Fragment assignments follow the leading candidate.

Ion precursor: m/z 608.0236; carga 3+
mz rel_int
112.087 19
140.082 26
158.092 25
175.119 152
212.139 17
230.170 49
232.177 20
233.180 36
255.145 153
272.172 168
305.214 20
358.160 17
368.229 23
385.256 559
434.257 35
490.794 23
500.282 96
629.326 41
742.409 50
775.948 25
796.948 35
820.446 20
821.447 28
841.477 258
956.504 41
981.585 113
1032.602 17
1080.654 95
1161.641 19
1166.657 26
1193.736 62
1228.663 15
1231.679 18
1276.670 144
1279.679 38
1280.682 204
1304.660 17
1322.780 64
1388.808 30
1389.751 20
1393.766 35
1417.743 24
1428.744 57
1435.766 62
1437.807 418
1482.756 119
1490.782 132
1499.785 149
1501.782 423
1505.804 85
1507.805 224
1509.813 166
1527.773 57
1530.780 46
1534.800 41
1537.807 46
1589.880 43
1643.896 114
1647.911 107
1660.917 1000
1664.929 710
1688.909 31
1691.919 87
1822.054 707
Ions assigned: 112.087 [R-NH3 immonium] | 158.092 [y1-NH3] | 175.119 [y1] | 255.145 [y2-NH3] | 272.172 [y2] | 305.214 [tag ion] | 358.160 [internal LED] | 368.229 [y3-NH3] | 385.256 [y3] | 434.257 [b1] | 500.282 [y4] | 629.326 [y5] | 742.409 [y6] | 775.948 [b8²⁺] | 841.477 [y7] | 956.504 [y8] | 981.585 [b3] | 1080.654 [b4] | 1193.736 [b5] | 1322.780 [b6] | 1388.808 [y9] | 1437.807 [b7] | 1822.054 [parent]
Putative IDs:
1. [TMTpro]-EK[TMTpro]DVLEDIPR, probability 0.99
Formula: C68[13C]14H138N16[15N]4O25
Theoretical neutral mass: 1821.0493 Da
Precursor error: -0.2 ppm
Matched intensity: 41%
Cleavages seen: 9 of 9
From protein: Microtubule-associated protein 2 (Map2, P15146)
Position in protein: 294-303
Organism: Rattus norvegicus
Order taken from the database: none

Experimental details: The sample comes from Rattus norvegicus. Peptides were produced with trypsin as the protease. Instrument used: Q Exactive HF.